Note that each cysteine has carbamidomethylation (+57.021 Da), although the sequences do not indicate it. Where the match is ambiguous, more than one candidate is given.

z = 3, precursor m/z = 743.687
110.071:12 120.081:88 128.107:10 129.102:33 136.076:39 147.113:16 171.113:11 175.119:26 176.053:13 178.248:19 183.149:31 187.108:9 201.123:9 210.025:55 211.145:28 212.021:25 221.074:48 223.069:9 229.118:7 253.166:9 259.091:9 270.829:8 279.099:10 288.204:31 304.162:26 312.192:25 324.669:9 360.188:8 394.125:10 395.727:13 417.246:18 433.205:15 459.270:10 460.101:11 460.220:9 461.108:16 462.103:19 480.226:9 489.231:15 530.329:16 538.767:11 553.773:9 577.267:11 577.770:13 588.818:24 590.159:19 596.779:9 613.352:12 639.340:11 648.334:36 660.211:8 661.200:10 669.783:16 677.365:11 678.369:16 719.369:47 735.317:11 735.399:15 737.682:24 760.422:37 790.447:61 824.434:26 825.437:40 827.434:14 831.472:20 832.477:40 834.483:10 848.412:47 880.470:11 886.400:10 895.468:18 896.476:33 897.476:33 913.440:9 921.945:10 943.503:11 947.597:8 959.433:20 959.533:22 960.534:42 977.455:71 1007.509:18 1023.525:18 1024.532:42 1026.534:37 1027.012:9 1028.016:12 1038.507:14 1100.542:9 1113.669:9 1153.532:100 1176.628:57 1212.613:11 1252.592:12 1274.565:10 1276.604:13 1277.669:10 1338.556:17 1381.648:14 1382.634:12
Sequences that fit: {"[Acetyl]-IRFPGFYDDVEEASKEER": "30%"}
Observed mass: 2228.039 Da
Assigned peaks: imm(F) 120.081, a1 128.107, imm(Y) 136.076, y1 175.119, y2 304.162, y5++ 324.669, y6++ 360.188, internal-YDD 394.125, y3 433.205, b3 459.270, y8-H2O++ 480.226, y8++ 489.231, y9++ 538.767, b9++ 577.267, b9++ isotope 577.770, b5 613.352, y5 648.334, y6 719.369, y12++ 735.317, precursor-H2O+++ 737.682, b6 760.422, y7 848.412, y16++ 959.433, y8 977.455, b8 1038.507, b9 1153.532, b10 1252.592, b11 1381.648

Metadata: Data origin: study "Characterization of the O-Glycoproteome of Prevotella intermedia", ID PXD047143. Source species: Prevotella intermedia ATCC 25611 = DSM 20706. Sample details: strain: ATCC 25611. Digestion of the proteins employed trypsin. Data acquired on Orbitrap Fusion Lumos.